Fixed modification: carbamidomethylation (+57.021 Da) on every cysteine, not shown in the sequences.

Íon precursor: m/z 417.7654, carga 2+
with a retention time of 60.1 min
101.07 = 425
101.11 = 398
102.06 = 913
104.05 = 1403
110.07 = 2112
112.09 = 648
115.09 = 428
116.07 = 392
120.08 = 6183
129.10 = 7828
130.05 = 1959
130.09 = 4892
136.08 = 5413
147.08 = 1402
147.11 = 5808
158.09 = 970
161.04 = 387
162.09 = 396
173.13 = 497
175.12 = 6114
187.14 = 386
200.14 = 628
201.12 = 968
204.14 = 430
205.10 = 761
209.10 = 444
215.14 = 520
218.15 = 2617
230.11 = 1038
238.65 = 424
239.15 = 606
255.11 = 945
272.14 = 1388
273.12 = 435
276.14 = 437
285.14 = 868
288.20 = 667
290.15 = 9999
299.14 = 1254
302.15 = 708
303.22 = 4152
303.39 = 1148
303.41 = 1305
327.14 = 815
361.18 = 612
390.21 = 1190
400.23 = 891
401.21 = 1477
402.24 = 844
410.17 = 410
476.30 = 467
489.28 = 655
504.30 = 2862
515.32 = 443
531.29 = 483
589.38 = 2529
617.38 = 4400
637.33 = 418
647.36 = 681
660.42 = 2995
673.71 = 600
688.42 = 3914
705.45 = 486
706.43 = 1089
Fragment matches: y1-H2O = 129.10 | imm. F = 120.08 | y1 = 147.11 | y1-NH3 = 130.09 | b5 = 617.38 | b6 = 688.42 | a6 = 660.42 | b4 = 504.30 | y2 = 218.15 | a5 = 589.38 | y2-NH3 = 201.12 | imm. R-NH3 = 112.09 | y2-H2O = 200.14 | b2-NH3 = 239.15 | a4 = 476.30 | imm. K = 101.11
Interpretation: VRTFLAK (moderate, 80%)
Precursor neutral mass: 833.516 Da

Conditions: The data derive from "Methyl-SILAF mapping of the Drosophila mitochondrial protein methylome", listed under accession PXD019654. The sample comes from Drosophila melanogaster. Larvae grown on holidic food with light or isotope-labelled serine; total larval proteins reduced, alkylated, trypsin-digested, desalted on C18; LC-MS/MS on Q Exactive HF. Cleavage enzyme: trypsin. Fragmentation: HCD.